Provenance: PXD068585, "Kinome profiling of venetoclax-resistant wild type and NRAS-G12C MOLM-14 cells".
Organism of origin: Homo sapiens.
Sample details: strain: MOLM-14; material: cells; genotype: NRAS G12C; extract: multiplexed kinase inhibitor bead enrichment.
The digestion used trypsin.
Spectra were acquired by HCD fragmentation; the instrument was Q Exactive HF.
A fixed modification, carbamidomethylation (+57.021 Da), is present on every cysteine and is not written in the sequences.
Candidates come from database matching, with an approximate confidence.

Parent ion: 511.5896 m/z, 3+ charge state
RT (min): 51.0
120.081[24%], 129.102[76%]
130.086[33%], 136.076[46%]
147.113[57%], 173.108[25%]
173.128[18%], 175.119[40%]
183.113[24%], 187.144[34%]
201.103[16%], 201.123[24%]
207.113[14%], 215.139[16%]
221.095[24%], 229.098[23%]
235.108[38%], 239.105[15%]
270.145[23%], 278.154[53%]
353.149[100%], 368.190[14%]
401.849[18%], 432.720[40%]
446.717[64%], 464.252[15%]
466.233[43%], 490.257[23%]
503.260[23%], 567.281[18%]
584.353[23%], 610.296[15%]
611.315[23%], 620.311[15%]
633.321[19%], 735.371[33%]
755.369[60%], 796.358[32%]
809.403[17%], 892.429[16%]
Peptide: [Acetyl]-VTRPDSGHLYAM[Oxidation]K
Probability: 50%
Next best: -
Ion assignments: 129.102 (y1-H2O) | 446.717 (b8^2+) | 755.369 (b7) | 147.113 (y1) | 136.076 (immonium Y) | 130.086 (y1-NH3) | 490.257 (precursor-CH4SO^3+) | 503.260 (b9^2+) | 611.315 (b5) | 892.429 (b8) | 215.139 (a2) | 620.311 (b11^2+) | 464.252 (y4-CH4SO)